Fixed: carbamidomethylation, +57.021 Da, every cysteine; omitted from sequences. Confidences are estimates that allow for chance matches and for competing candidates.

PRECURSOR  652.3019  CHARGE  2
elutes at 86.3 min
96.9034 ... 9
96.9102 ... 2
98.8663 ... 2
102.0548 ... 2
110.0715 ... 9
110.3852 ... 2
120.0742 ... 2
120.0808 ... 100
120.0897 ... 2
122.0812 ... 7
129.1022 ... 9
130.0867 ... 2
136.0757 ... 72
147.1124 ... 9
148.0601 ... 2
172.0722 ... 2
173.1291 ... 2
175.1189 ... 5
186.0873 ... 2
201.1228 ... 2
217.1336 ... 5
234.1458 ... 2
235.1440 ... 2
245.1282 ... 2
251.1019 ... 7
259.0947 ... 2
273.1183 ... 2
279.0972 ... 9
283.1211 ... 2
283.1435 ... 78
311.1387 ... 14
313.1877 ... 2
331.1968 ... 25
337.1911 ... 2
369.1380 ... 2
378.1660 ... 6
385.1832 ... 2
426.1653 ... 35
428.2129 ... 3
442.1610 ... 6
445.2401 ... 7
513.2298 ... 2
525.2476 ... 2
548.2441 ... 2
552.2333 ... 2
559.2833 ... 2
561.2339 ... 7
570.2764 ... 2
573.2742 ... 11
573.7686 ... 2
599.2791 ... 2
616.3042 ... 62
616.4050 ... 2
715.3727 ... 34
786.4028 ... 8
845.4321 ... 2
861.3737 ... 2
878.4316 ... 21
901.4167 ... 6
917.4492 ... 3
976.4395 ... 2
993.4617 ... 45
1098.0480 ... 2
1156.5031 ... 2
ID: FYDYVGNNPSK (0.99)
Chemical formula: C60H82N14O19 | Calculated monoisotopic mass: 1302.5881 Da | Matched intensity: 82% | Neutral mass: 1302.589 Da | Order not fixed by the main ion series: F1-Y2
Fragment assignments:
96.9034 ... 9 <n/a>
96.9102 ... 2 <n/a>
98.8663 ... 2 <n/a>
102.0548 ... 2 <n/a>
110.0715 ... 9 <n/a>
110.3852 ... 2 <n/a>
120.0742 ... 2 <n/a>
120.0808 ... 100 <Imm-F>
120.0897 ... 2 <n/a>
122.0812 ... 7 <n/a>
129.1022 ... 9 <y(1)-H2O>
130.0867 ... 2 <y(1)-NH3>
136.0757 ... 72 <Imm-Y>
147.1124 ... 9 <y(1)>
148.0601 ... 2 <n/a>
172.0722 ... 2 <internal-GN>
173.1291 ... 2 <n/a>
175.1189 ... 5 <n/a>
186.0873 ... 2 <n/a>
201.1228 ... 2 <n/a>
217.1336 ... 5 <n/a>
234.1458 ... 2 <y(2)>
235.1440 ... 2 <n/a>
245.1282 ... 2 <n/a>
251.1019 ... 7 <internal-YD-CO>
259.0947 ... 2 <n/a>
273.1183 ... 2 <n/a>
279.0972 ... 9 <internal-YD>
283.1211 ... 2 <n/a>
283.1435 ... 78 <a(2)>
311.1387 ... 14 <b(2)>
313.1877 ... 2 <y(3)-H2O>
331.1968 ... 25 <y(3)>
337.1911 ... 2 <n/a>
369.1380 ... 2 <n/a>
378.1660 ... 6 <internal-DYV>
385.1832 ... 2 <internal-VGNN>
426.1653 ... 35 <b(3)>
428.2129 ... 3 <y(4)-NH3>
442.1610 ... 6 <internal-YDY>
445.2401 ... 7 <y(4)>
513.2298 ... 2 <n/a>
525.2476 ... 2 <n/a>
548.2441 ... 2 <n/a>
552.2333 ... 2 <n/a>
559.2833 ... 2 <y(5)>
561.2339 ... 7 <n/a>
570.2764 ... 2 <n/a>
573.2742 ... 11 <n/a>
573.7686 ... 2 <n/a>
599.2791 ... 2 <y(6)-NH3>
616.3042 ... 62 <y(6)>
616.4050 ... 2 <n/a>
715.3727 ... 34 <y(7)>
786.4028 ... 8 <n/a>
845.4321 ... 2 <n/a>
861.3737 ... 2 <n/a>
878.4316 ... 21 <y(8)>
901.4167 ... 6 <n/a>
917.4492 ... 3 <n/a>
976.4395 ... 2 <y(9)-NH3>
993.4617 ... 45 <y(9)>
1098.0480 ... 2 <n/a>
1156.5031 ... 2 <n/a>

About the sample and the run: Species sampled: Phormidium sp. OSCR. The sample: material: cell pellet; treatment: 13C-bicarbonate (2% 13C); setting: stirred photobioreactor, 16:8 h light:dark. The protease here was trypsin. MS instrument: Q Exactive | fragmentation: HCD.